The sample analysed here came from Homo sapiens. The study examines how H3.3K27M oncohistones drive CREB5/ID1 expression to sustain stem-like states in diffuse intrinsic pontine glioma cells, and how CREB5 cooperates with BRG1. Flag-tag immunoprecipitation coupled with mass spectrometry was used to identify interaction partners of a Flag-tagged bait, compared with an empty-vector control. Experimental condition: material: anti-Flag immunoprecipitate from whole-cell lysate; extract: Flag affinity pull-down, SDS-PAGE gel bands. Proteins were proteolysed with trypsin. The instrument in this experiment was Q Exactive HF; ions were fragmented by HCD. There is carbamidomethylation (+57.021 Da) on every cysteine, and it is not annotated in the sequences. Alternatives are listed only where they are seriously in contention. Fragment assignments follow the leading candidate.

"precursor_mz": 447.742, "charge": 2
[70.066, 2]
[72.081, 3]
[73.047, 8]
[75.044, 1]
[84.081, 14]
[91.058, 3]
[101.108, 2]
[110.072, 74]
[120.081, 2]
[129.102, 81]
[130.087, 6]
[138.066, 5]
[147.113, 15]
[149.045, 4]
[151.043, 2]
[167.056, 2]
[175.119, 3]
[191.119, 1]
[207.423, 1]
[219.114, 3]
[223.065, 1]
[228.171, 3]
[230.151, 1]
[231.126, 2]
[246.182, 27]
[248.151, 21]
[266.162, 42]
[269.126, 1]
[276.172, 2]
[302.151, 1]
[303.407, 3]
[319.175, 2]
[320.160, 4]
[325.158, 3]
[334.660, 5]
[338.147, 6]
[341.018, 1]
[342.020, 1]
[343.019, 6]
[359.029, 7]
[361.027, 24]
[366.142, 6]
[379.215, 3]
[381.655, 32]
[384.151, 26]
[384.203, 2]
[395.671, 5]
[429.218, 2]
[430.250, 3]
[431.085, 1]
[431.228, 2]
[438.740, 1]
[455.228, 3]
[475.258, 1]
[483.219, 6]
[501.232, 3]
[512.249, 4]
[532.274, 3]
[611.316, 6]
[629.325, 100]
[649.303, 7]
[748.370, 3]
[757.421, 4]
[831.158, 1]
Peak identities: y1 (147.113) | y2 (246.182) | y6 (532.274) | y7 (629.325) | y8 (757.421) | y8^2 (379.215) | b2 (266.162) | b7 (649.303) | b7^2 (325.158) | b8 (748.370) | y1-H2O (129.102) | y1-NH3 (130.087) | y2-H2O (228.171) | y7-H2O (611.316) | b2-H2O (248.151) | parent-H2O^2 (438.740) | int(PGGG) (269.126) | int(PGGGD) (384.151) | int(PGGGDV) (483.219) | Imm-P (70.066) | Imm-V (72.081) | Imm-K-NH3 (84.081) | Imm-K (101.108) | Imm-H (110.072)
Ranked matches: {"HKPGGGDVK": "confident, 99%"}
Calculated mass: 893.4719 Da
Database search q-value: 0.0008
Protein: Microtubule-associated protein 4 (MAP4, P27816)
Residues: 1047-1055
Protein's organism: Homo sapiens
Observed mass: 893.469 Da
Order not fixed by the main ion series: G4-D7